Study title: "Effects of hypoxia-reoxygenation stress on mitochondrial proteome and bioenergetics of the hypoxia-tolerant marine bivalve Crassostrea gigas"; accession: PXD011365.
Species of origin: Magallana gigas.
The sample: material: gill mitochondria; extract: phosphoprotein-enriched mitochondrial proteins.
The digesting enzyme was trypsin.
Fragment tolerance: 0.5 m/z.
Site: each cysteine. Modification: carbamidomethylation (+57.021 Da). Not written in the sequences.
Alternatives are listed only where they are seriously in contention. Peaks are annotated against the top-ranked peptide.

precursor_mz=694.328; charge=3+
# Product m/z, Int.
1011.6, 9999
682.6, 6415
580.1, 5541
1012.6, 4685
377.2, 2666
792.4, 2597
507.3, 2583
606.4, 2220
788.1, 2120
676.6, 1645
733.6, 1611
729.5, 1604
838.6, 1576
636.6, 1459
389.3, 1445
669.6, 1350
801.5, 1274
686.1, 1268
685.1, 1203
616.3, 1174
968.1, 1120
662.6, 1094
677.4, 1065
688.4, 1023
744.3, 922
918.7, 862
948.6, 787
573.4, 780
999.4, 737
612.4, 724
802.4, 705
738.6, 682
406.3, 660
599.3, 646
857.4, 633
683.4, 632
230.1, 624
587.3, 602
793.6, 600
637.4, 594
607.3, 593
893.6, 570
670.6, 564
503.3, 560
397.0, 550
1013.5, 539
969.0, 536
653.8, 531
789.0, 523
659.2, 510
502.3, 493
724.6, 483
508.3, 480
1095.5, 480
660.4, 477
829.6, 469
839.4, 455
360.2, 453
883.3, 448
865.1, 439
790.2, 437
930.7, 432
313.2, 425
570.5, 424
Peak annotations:
792.4 y6
507.3 y4
606.4 y5
788.1 b14^2
733.6 y12^2
729.5 b13-H2O^2
838.6 b15^2
636.6 b12-H2O^2
669.6 y11^2
616.3 b6
968.1 b17^2
688.4 p-H2O^3
744.3 b7
948.6 y16^2
406.3 y3
599.3 b6-NH3
857.4 b8
793.6 y6 iso1
607.3 y5 iso1
503.3 b5
508.3 y4 iso1
1095.5 y9
839.4 b8-H2O
Rank 1: ANMDALQLEDSTWVTQMK
Match probability: 99%
Modified residues: none
Explained intensity: 33%
Bonds covered: 11 of 17
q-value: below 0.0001
Observed mass: 2079.962 Da